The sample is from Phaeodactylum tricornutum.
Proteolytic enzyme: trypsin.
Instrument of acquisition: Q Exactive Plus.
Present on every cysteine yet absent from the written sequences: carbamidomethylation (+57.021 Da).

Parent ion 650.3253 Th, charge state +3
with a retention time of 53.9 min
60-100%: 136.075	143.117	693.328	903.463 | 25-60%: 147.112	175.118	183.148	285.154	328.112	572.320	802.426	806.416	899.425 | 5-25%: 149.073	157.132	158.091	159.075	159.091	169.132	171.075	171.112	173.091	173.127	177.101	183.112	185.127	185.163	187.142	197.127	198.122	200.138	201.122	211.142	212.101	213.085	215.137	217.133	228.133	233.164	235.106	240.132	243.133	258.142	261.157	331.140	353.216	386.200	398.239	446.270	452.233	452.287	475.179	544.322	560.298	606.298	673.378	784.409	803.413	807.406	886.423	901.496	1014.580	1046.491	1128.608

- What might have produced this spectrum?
  KICGLPDDFPLSCTAVR (prob. 0.99)

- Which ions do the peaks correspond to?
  {"693.328": "y6", "903.463": "y8", "175.118": "y1", "806.416": "y7", "899.425": "b8", "328.112": "internal PDD", "572.320": "b5", "331.140": "internal ICG", "452.233": "y8++", "1046.491": "b9", "606.298": "y5", "544.322": "a5", "784.409": "b7", "446.270": "y4", "475.179": "internal PDDF", "158.091": "y1-NH3"}

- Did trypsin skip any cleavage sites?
  1 (after K1).

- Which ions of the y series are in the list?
  y1, y4, y5, y6, y7 and y8.

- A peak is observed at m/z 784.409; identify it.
  m/z 784.409 is due to b7, that is, the first 7 residues (KICGLPD), charge 1+.

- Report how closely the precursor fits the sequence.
  Against the calculated m/z of 650.3255, the error is -0.3 ppm.